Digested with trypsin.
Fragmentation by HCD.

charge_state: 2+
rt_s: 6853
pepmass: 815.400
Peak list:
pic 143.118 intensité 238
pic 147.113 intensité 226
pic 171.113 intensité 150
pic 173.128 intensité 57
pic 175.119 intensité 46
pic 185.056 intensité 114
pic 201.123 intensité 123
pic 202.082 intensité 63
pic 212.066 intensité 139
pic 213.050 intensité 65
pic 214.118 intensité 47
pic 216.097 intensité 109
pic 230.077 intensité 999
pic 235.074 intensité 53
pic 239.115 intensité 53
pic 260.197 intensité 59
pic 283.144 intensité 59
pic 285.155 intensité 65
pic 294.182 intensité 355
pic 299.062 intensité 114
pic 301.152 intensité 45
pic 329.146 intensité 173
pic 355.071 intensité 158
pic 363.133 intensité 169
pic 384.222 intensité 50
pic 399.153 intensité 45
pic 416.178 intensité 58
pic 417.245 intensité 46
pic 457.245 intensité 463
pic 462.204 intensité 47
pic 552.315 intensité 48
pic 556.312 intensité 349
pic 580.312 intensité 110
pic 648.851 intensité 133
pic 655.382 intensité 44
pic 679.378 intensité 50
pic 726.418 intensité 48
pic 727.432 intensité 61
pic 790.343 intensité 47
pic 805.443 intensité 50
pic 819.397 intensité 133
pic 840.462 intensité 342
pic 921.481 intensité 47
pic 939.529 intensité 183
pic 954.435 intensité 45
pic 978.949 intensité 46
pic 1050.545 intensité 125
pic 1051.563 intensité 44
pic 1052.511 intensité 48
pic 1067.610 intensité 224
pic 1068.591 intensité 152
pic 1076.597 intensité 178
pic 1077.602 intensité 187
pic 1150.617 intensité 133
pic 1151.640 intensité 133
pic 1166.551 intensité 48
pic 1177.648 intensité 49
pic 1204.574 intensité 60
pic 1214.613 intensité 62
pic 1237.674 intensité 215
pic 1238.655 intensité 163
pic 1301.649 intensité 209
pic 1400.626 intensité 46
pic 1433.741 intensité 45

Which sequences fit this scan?
DNVSM(+15.99)QVNAVVYFK (prob. 99%)

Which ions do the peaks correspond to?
{"internal AV-CO": 143.118, "y1": 147.113, "internal AV": 171.113, "a2": 202.082, "b2-H2O": 212.066, "b2-NH3": 213.050, "internal NV": 214.118, "b2": 230.077, "internal SM(+15.99)": 235.074, "internal VNA": 285.155, "y2": 294.182, "a3": 301.152, "b3": 329.146, "internal SM(+15.99)Q": 363.133, "internal VNAV": 384.222, "b4-NH3": 399.153, "b4": 416.178, "y3": 457.245, "internal VSM(+15.99)Q": 462.204, "y4": 556.312, "y5": 655.382, "y6": 726.418, "b7": 790.343, "y7": 840.462, "y8": 939.529, "y11": 1301.649}

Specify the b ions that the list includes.
b2, b3, b4 and b7.